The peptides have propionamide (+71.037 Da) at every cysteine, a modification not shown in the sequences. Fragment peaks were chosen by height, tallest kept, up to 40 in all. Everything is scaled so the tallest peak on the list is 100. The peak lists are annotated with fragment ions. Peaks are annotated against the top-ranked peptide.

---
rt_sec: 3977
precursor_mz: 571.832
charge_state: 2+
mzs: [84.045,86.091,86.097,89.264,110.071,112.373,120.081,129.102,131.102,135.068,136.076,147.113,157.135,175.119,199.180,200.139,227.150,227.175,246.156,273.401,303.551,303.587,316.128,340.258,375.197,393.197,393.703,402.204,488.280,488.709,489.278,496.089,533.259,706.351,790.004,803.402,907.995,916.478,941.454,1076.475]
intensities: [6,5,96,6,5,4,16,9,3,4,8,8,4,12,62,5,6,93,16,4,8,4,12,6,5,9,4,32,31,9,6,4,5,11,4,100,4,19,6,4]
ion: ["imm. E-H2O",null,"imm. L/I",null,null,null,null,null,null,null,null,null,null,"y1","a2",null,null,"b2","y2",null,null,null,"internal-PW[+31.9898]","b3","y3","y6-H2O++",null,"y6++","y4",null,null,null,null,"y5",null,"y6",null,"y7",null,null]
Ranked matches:
1) LLLPW[+31.9898]LEAR (good)
Modified residues: dioxidation on W5
Elemental formula: C54H87N13O14
Calculated monoisotopic mass: 1141.6495 Da
Matched intensity: 78%
Bond coverage: 7 of 8
Taxon: Bos taurus
Neutral mass: 1141.649 Da
Order taken from the database: none

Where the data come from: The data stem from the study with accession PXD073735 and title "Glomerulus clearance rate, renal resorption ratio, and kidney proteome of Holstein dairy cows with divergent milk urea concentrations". Organism of origin: Bos taurus. Sample conditions: strain: German Holstein; material: kidney cortex and medulla; medium: total mixed ration, 15% crude protein. Protein cleavage by trypsin. The mass spectrometer was Q Exactive HF.